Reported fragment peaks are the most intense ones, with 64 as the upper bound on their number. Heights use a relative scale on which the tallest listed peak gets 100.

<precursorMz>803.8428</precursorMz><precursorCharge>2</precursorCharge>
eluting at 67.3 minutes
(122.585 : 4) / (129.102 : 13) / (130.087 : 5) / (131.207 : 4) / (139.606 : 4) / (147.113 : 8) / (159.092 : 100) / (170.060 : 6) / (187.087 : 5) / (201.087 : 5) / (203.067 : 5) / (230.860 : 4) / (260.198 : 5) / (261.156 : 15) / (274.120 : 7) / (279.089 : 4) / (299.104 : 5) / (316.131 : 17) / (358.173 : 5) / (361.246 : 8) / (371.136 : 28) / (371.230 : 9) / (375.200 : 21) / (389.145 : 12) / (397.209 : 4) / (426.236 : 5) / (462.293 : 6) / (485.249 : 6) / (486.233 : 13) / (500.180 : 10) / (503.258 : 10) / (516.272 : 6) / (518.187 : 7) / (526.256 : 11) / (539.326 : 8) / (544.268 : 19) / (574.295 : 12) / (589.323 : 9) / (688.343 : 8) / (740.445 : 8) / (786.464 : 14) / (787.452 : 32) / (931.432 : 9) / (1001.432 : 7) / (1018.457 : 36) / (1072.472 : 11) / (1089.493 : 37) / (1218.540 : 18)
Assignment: DSWEASENNAQNNK - 99%
Calculated monoisotopic mass: 1605.6655 Da
Error: +3.4 ppm
Bonds covered: 11 of 13
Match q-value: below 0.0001
Measured neutral mass: 1605.671 Da
Order not shown by the fragments: D1-S2, E7-N8
Matched peaks: 159.092 -> W immonium, 1089.493 -> y10+, 1018.457 -> y9+, 371.136 -> b3-H2O+, 375.200 -> y3+, 1218.540 -> y11+, 316.131 -> internal WE, 261.156 -> y2+, 486.233 -> y4-NH3+, 129.102 -> y1-H2O+, 389.145 -> b3+, 574.295 -> y5+, 1072.472 -> y10-NH3+, 500.180 -> b4-H2O+, 503.258 -> y4+, 931.432 -> y8+, 688.343 -> y6+, 147.113 -> y1+, 518.187 -> b4+, 274.120 -> internal SW, 1001.432 -> y9-NH3+, 485.249 -> y4-H2O+, 203.067 -> b2+, 358.173 -> y3-NH3+, 201.087 -> internal EA, 130.087 -> y1-NH3+

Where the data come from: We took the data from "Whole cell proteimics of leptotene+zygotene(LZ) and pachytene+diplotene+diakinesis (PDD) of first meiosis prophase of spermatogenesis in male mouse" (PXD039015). Sample origin: Mus musculus. Enzyme: trypsin. Spectra were recorded on Q Exactive Plus using HCD fragmentation.